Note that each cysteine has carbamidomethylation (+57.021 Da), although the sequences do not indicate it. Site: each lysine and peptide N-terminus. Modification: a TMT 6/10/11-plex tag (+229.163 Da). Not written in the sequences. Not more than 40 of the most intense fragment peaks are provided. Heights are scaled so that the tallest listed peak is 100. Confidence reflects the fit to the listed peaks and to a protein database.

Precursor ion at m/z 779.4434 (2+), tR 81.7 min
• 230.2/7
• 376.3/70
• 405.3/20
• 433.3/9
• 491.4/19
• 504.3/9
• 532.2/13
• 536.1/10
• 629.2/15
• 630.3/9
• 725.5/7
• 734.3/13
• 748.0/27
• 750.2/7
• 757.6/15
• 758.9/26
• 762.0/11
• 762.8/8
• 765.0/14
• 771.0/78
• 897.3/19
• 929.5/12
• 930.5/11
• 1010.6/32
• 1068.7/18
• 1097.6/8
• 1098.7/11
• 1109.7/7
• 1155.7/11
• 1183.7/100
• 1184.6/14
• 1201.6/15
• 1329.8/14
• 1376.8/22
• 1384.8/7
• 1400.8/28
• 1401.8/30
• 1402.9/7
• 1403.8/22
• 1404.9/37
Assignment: SSGPAPTTAALLSR, 90%
Modifications: only the fixed ones; Calculated mass: 1556.8725 Da; Precursor error: -0.2 ppm; Matched intensity: 29%; Bond coverage: 3 of 13; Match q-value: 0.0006; Organism: Paratrimastix pyriformis; Residues the ladder does not order: S1-G3, P4-A5, P6-L11, L12-R14
Annotation: 376.3 (a2), 433.3 (a3), 629.2 (b5), 929.5 (y9), 1097.6 (y11), 1155.7 (a11), 1183.7 (b11), 1184.6 (b11 iso1)

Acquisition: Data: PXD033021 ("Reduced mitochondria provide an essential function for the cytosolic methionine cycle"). Sample species: Paratrimastix pyriformis. The peptides result from digestion with trypsin. Instrument: Orbitrap Fusion (fragmentation by CID). Expect fragment mass errors of up to 0.5 m/z.